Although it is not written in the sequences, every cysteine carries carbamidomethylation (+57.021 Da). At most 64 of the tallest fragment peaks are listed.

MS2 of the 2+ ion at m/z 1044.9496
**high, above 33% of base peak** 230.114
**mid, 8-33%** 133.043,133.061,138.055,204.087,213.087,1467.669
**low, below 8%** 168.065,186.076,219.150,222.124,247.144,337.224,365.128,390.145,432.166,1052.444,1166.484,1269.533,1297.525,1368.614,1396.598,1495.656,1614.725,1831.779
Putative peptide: CRDLGSFSENMVVFGCPN
Estimated confidence: near certain
Modifications: only the fixed ones; Elemental formula: C87H133N25O29S3; Theoretical neutral mass: 2087.8863 Da; Matched intensity: 80%; Source protein: Complement C3 (C3, A0A9L0RG95); Taxon: Equus caballus
Explained peaks:
133.06	y1
230.11	y2
390.15	y3
432.17	b3
1052.44	b9
1166.48	b10
1297.53	b11
1396.60	b12
1495.66	b13
213.09	y2-NH3
133.04	a1
1269.53	a11
1467.67	a13
219.15	int. VF-CO
247.14	int. VF
365.13	int. FGC

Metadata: Taxonomy: Equus caballus. Synovial fluid treated with hyaluronidase, low-abundance proteins enriched with ProteoMiner beads, on-bead trypsin digestion with RapiGest; nano-LC C18 2 h gradient, Q Exactive HF positive DDA top12 HCD; Progenesis QI label-free quantification. Conditions of this sample: material: synovial fluid; health: healthy; collection: post mortem, abattoir; extract: ProteoMiner low-abundance protein enrichment, on-bead tryptic digest. Digestion of the proteins employed trypsin.